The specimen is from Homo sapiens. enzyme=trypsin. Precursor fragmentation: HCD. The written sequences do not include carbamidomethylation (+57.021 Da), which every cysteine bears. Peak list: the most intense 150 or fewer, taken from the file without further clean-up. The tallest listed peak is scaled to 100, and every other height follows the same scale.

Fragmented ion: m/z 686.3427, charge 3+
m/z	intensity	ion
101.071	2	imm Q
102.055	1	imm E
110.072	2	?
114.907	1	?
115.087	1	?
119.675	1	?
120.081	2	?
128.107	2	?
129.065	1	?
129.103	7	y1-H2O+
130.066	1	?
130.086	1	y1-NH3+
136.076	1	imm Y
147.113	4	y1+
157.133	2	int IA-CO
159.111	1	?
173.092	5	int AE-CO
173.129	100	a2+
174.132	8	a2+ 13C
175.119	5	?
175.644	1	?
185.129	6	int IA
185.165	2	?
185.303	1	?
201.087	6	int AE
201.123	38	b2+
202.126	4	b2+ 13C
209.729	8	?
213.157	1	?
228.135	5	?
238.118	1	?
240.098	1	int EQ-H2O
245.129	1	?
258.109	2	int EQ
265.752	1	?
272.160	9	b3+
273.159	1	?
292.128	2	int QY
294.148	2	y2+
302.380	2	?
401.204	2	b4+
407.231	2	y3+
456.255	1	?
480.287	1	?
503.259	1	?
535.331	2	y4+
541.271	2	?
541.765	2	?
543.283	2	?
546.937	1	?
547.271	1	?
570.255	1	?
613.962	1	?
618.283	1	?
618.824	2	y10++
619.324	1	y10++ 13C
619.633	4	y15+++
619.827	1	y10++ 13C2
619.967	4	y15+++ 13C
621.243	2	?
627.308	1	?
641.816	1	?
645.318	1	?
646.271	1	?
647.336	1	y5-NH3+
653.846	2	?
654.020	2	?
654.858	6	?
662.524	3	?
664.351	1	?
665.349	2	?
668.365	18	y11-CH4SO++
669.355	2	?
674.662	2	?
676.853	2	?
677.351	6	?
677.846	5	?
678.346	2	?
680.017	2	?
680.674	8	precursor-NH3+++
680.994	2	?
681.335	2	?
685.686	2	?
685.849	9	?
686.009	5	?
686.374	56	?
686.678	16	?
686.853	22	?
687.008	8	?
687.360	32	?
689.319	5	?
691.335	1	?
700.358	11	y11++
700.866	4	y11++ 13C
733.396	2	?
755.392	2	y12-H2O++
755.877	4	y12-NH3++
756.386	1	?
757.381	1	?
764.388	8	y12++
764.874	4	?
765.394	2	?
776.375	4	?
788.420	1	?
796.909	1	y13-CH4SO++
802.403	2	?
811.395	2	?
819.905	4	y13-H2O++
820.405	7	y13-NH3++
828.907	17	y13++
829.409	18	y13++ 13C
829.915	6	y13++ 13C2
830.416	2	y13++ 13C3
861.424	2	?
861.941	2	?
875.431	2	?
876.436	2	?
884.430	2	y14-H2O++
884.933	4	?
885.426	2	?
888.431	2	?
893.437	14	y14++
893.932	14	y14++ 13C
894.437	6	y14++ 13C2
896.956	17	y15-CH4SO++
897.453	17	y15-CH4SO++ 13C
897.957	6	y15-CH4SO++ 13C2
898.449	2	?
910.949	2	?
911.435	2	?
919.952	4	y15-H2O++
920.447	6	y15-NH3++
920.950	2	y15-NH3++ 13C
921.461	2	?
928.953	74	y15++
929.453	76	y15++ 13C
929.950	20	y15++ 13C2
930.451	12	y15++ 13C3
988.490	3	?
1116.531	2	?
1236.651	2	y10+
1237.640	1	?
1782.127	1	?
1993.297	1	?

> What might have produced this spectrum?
{"SIAEEQYSDLEKEKIM[Oxidation]K": "99%"}